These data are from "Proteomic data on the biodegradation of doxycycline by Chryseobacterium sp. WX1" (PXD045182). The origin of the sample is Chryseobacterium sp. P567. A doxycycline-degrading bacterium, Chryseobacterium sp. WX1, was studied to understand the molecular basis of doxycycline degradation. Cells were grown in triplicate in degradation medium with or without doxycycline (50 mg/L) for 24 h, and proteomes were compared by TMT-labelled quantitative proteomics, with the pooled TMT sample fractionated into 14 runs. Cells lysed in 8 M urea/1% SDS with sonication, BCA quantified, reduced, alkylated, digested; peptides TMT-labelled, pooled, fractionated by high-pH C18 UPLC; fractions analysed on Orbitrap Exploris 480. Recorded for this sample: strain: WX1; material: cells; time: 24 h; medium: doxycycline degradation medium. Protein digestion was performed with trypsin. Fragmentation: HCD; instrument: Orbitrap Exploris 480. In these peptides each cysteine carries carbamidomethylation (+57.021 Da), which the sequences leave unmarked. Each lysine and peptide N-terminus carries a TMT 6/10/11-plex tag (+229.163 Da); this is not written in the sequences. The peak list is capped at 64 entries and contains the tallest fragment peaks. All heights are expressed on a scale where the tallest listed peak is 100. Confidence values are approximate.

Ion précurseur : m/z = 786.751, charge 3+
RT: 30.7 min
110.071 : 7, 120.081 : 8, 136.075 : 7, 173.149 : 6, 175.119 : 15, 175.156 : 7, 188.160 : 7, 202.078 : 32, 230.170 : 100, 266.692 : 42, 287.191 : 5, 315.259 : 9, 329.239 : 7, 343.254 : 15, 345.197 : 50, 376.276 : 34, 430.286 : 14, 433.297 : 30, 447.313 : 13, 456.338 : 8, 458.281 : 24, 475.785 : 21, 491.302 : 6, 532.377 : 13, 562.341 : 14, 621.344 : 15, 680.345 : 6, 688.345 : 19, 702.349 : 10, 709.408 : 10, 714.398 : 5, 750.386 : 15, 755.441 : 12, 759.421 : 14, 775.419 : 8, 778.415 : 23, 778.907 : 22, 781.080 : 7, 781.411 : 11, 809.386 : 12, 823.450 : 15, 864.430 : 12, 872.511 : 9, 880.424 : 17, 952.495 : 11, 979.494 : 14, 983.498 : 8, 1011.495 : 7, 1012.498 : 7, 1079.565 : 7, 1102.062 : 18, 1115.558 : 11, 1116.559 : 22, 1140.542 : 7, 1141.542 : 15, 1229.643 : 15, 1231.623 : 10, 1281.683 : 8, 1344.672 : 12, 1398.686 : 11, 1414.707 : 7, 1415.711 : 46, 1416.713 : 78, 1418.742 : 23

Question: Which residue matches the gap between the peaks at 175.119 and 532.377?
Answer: Gap 357.258: lysine (K) with a TMT 6/10/11-plex tag, residue mass 357.258.

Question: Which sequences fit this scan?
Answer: {"GYTEEAVVSQDFVGDKR": 0.99}

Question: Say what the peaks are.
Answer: F immonium (120.08), Y immonium (136.08), y(1) (175.12), tag ion (230.17), y(2)^2 (266.69), b(1) (287.19), y(6)^2 (475.79), y(2) (532.38), b(4) (680.35), precursor-NH3^3 (781.08), precursor-NH3^3+i (781.41), b(5) (809.39), b(6) (880.42), b(7) (979.49)

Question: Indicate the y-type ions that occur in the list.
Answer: y1, y2 and y6.